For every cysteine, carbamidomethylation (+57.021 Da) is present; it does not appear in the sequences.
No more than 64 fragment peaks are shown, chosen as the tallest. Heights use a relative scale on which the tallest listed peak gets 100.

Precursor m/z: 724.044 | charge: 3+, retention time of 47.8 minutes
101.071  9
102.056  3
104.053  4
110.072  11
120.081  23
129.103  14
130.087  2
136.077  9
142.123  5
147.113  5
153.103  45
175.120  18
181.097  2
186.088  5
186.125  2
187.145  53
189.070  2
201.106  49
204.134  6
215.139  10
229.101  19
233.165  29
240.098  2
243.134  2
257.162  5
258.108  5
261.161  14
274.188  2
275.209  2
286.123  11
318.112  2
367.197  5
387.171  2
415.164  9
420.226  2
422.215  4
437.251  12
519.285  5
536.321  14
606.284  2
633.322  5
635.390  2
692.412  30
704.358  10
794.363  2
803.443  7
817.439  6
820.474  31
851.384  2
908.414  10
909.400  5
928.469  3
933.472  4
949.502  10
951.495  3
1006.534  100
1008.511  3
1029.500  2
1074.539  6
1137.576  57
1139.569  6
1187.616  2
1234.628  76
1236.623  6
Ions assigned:
imm(E) 102.056
imm(H) 110.072
y1 175.120
y5 606.284
y7 794.363
y8 851.384
y9 908.414
y18^2 928.469
b9-H2O 933.472
b9 951.495
Top hit: LSNLLHDGTLVVGGSTETNSR
Conf.: highly likely
Modifications: none; Calculated monoisotopic mass: 2169.1026 Da; Matched intensity: 7%; Backbone bonds with an ion: 7 of 20
Probable co-eluting peptide: TLPMGEQGVVYVR [z=2] - b2 215.139, y2 274.188, y3 437.251, y4 536.321, y5 635.390, y6 692.412, y9 1006.534, y10 1137.576, y11 1234.628

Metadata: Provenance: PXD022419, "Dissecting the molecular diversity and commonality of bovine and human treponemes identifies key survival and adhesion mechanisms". Sample conditions: material: cell pellet. The proteins underwent trypsin digestion. MS/MS acquired on Q Exactive.